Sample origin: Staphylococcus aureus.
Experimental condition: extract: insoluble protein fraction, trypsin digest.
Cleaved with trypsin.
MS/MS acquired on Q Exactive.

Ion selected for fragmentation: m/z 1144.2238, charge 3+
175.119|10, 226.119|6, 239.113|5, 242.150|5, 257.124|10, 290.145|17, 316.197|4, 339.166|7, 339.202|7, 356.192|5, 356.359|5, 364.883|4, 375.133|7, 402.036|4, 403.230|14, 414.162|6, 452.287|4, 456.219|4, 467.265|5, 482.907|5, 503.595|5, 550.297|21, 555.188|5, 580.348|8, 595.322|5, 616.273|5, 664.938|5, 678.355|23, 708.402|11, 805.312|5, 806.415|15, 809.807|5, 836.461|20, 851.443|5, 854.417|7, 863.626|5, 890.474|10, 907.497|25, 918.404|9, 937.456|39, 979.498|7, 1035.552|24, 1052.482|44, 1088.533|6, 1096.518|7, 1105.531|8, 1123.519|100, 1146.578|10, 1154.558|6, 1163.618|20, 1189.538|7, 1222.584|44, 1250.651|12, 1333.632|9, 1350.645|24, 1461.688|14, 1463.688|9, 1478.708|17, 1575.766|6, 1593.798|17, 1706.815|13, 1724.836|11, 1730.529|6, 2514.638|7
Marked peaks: 175.119 (y1) | 290.145 (y2) | 403.230 (y3) | 550.297 (y4) | 678.355 (y5) | 806.415 (y6) | 937.456 (y7) | 1052.482 (y8) | 1123.519 (y9) | 1222.584 (y10) | 1350.645 (y11) | 1478.708 (y12) | 1706.815 (y14) | 339.202 (b3) | 452.287 (b4) | 580.348 (b5) | 708.402 (b6) | 836.461 (b7) | 907.497 (b8) | 1035.552 (b9) | 1163.618 (b10) | 1250.651 (b11) | 1593.798 (b14) | 1724.836 (b15) | 1461.688 (y12-NH3) | 1189.538 (y20-H2O^2+) | 890.474 (b8-NH3) | 226.119 (internal PQ) | 242.150 (internal QL) | 257.124 (internal QQ) | 356.192 (internal QQV) | 375.133 (internal QMD) | 456.219 (internal QQQA) | 595.322 (internal PQLQQ)
Leading candidate: LPQLQQQAQQSTNQMDIQQVADMQQFIDR (0.99)
Theoretical neutral mass: 3429.6405 Da
Precursor mass error: +2.6 ppm
Intensity explained: 77%
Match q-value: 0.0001
Residues the ladder does not order: L1-Q3, T12-Q14, D16-I17